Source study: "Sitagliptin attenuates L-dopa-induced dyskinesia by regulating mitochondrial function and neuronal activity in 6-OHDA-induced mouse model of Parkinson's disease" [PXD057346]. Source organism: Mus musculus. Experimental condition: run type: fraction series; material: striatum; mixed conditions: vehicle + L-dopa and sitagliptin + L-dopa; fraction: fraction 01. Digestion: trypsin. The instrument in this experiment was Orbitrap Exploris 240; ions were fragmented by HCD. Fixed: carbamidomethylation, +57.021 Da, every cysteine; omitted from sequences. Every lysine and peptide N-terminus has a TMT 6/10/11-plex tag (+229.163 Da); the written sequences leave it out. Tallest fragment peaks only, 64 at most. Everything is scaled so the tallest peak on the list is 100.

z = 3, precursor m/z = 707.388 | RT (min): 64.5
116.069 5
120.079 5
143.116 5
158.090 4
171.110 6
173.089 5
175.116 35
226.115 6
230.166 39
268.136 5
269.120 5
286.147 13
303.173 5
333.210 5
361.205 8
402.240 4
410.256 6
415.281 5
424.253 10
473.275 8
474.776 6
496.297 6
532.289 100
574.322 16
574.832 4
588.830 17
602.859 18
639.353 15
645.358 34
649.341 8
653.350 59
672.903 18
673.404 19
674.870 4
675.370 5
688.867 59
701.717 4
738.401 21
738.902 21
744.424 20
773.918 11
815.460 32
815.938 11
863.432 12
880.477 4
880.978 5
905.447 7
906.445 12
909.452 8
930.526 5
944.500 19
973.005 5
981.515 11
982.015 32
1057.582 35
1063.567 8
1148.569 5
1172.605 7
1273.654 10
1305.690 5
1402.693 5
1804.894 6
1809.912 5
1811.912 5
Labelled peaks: 175.116: y1 +R, 303.173: y2 +Q, 402.240: y3 +V, 473.275: y4 +A, 574.322: y5 +T, 645.358: y6 +A, 744.424: y7 +V, 815.460: y8 +A, 944.500: y9 +E, 1057.582: y10 +L, 1172.605: y11 +D, 1273.654: y12 +T, 1402.693: y13 +E, 880.477: y14(2+) +K, 361.205: b1 +M, 424.253: b3(2+) +KE, 474.776: b4(2+) +T, 1063.567: b5 +D, 532.289: b5(2+), 588.830: b6(2+) +L, 1305.690: b7 +E, 653.350: b7(2+), 688.867: b8(2+) +A, 738.401: b9(2+) +V, 773.918: b10(2+) +A, 158.090: y1-NH3, 286.147: y2-NH3, 930.526: b4-H2O, 333.210: a1, 701.717: precursor-NH3(3+), 143.116: int. AV-CO, 171.110: int. AV, 173.089: int. AT, 230.166: whole tag, 738.902: b9(2+) isotope, 880.978: y14(2+) isotope
Matches:
- MKETDLEAVATAVQR 0.99
Share of listed intensity explained: 72%
Bonds covered: 14 of 14
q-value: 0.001
Specificity: one end was not made by the enzyme
Residues the ladder does not order: none